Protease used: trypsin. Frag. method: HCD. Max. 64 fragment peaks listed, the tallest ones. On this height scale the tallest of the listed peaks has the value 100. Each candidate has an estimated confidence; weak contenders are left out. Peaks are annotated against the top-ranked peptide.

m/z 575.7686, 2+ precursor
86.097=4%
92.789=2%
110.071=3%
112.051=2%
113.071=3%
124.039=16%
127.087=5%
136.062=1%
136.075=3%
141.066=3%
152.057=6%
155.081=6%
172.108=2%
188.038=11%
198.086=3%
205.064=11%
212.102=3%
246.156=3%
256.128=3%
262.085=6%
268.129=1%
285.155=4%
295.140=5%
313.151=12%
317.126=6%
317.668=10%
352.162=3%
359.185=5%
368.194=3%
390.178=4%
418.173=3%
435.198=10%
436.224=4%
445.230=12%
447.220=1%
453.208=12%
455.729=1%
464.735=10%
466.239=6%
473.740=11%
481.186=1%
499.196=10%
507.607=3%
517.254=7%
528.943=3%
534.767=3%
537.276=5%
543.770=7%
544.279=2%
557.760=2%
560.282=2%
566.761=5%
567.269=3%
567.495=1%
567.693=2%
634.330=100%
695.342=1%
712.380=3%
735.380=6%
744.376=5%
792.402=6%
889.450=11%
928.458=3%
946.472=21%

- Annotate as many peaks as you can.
  246.156 y2 | 466.239 y4 | 537.276 y5 | 634.330 y6 | 317.668 y6++ | 735.380 y7 | 368.194 y7++ | 792.402 y8 | 889.450 y9 | 445.230 y9++ | 946.472 y10 | 473.740 y10++ | 205.064 b2 | 262.085 b3 | 172.108 y1-NH3 | 359.185 y7-H2O++ | 436.224 y9-H2O++ | 928.458 y10-H2O | 464.735 y10-H2O++ | 141.066 b2-CH4SO | 198.086 b3-CH4SO | 295.140 b4-CH4SO | 352.162 b5-CH4SO | 453.208 b6-CH4SO | 499.196 b6-H2O | 543.770 prec-CH4SO++ | 566.761 prec-H2O++ | 127.087 int GP-CO | 155.081 int GP | 212.102 int GPG | 256.128 int PGT | 313.151 int GPGT | 136.075 imm. Y

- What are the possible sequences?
  GM[Oxidation]GPGTPAGYGR[Methyl] - 0.99

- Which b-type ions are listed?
  b2 and b3.